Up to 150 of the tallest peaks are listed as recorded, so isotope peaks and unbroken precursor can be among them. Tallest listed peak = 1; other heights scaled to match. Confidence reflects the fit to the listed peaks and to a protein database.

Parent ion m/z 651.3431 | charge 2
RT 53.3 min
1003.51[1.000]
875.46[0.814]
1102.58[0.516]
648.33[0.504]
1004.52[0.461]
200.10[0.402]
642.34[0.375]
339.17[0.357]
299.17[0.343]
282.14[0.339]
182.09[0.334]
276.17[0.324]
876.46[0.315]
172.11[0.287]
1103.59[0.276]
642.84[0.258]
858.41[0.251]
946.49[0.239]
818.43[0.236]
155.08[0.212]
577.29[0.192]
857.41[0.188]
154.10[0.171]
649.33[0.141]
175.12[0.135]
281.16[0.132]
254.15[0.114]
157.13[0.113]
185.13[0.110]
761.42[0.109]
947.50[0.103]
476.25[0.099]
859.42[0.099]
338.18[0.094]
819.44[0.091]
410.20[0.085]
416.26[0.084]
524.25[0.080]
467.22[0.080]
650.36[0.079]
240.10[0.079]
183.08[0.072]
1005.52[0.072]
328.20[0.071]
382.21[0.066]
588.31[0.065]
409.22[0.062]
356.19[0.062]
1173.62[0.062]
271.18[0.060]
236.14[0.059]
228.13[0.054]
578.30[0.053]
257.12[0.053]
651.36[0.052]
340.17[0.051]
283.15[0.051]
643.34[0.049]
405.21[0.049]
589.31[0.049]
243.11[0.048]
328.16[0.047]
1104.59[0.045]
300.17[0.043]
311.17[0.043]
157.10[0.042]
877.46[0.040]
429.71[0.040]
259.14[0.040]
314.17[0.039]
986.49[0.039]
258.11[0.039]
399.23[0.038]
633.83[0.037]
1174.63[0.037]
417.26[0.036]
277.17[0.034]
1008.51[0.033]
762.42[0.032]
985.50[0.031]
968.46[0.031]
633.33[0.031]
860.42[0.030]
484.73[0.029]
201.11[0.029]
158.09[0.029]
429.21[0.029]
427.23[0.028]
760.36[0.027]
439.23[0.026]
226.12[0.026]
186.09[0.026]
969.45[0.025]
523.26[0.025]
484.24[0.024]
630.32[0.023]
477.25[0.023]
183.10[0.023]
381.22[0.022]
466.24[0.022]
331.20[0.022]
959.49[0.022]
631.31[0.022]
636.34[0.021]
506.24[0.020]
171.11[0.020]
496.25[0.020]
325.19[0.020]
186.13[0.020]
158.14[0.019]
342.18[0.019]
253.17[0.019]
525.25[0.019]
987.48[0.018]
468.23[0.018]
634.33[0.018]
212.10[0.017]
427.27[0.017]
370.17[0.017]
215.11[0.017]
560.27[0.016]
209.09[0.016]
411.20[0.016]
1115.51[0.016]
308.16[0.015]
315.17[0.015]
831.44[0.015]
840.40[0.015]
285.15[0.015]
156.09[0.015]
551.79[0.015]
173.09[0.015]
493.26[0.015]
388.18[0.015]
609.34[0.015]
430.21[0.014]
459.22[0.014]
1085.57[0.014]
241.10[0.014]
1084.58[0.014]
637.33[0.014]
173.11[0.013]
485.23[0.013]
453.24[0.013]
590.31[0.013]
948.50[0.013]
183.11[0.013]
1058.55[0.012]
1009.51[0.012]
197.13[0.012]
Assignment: QAVGAGGIATAETR
Confidence: very strong
Not ruled out: none close
Elemental formula: C53H92N18O20 | Monoisotopic mass: 1300.6735 Da | Bond coverage: 13 of 13 | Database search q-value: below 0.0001 | From protein: Protein HflC (hflC, Q5LTT2) | Protein positions: 101-114 | Species: Ruegeria pomeroyi | Measured neutral mass: 1300.672 Da
Assigned peaks: internal AT-H2O 155.08, internal AT-H2O M+1 156.09, internal VG 157.10, y1-NH3 158.09, internal AV 171.11, a2 172.11, internal AT 173.09, a2 M+1 173.11, y1 175.12, b2-H2O 182.09, b2-NH3 183.08, b2-H2O M+1 183.10, internal GAG 186.09, b2 200.10, b2 M+1 201.11, internal AVG 228.13, internal GAGG 243.11, y2-NH3 259.14, a3 271.18, y2 276.17, y2 M+1 277.17, b3-H2O 281.16, b3-NH3 282.14, b3-NH3 M+1 283.15, internal VGAG 285.15, b3 299.17, b3 M+1 300.17, a4 328.20, b4-H2O 338.18, b4-NH3 339.17, b4-NH3 M+1 340.17, b4 356.19, y3-NH3 388.18, a5 399.23, y3 405.21, b5-H2O 409.22, b5-NH3 410.20, b5-NH3 M+1 411.20, b5 427.23, y4-NH3 459.22, b6-H2O 466.24, b6-NH3 467.22, b6-NH3 M+1 468.23, y4 476.25, y4 M+1 477.25, y11-H2O++ 493.26, b7-H2O 523.26, b7-NH3 524.25, b7-NH3 M+1 525.25, y12++ 551.79, y5-NH3 560.27, y5 577.29, y5 M+1 578.30, y6-H2O 630.32, y6-NH3 631.31, b8-H2O 636.34, b8-NH3 637.33, precursor-H2O++ 642.34, precursor-H2O++ M+1 642.84, precursor-H2O++ M+2 643.34, y6 648.33, y6 M+1 649.33, y7 761.42, y7 M+1 762.42, y8 818.43, y8 M+1 819.44, y9 875.46, y9 M+1 876.46, y9 M+2 877.46, y10 946.49, y10 M+1 947.50, y10 M+2 948.50, y11-H2O 985.50, y11-NH3 986.49, y11 1003.51, y11 M+1 1004.52, y11 M+2 1005.52, b12-H2O 1008.51, b12-H2O M+1 1009.51, y12-H2O 1084.58, y12-NH3 1085.57, y12 1102.58, y12 M+1 1103.59, y12 M+2 1104.59, y13 1173.62, y13 M+1 1174.63
Apparently also in the isolation window: ALEQPGDGDGAIR, 2+, precursor 649.82. Ions: b2 185.13, y4 416.26, y6 588.31, y8 760.36, y9 857.41

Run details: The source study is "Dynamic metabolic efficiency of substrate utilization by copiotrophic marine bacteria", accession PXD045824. Species in the dataset: Alteromonas macleodii and Ruegeria pomeroyi DSS-3. Sample details: strain: DSS-3; material: cells; medium: acetate. Protein cleavage by trypsin. Data acquired on Orbitrap Fusion.